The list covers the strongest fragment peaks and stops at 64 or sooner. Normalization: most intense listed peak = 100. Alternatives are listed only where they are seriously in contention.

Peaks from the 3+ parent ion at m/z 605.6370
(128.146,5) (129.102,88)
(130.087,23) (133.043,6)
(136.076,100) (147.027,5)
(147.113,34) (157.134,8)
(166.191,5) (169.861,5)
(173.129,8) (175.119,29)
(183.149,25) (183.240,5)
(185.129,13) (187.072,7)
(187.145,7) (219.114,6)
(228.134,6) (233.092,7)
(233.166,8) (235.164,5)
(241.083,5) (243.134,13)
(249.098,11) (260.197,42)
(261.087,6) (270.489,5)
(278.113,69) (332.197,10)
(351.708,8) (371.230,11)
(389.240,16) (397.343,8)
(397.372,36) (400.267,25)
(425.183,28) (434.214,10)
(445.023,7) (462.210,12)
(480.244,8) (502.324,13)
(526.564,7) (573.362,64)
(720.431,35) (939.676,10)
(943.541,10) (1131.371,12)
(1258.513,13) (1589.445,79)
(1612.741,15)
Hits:
1. YNFLQEGNEFALEIK | 0.99
Mods: none; Formula: C84H123N19O26; Precursor mass error: +0.3 ppm; Intensity explained: 59%; Bonds covered: 8 of 14; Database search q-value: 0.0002; Order not shown by the fragments: Y1-N2, L4-E9
Peaks accounted for: 147.11 y1+ +K | 260.20 y2+ +I | 389.24 y3+ +E | 502.32 y4+ +L | 573.36 y5+ +A | 720.43 y6+ +F | 278.11 b2+ +YN | 425.18 b3+ +F | 129.10 y1-H2O+ | 130.09 y1-NH3+ | 371.23 y3-H2O+ | 261.09 b2-NH3+ | 157.13 AL-CO internal | 185.13 AL internal | 187.07 EG internal | 219.11 FA internal | 243.13 LE internal | 332.20 FAL internal | 136.08 imm Y

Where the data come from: The specimen is from Schistosoma mansoni. Experimental condition: material: esophageal fragment; time: adult, 45 days after mouse infection. The proteins underwent trypsin digestion.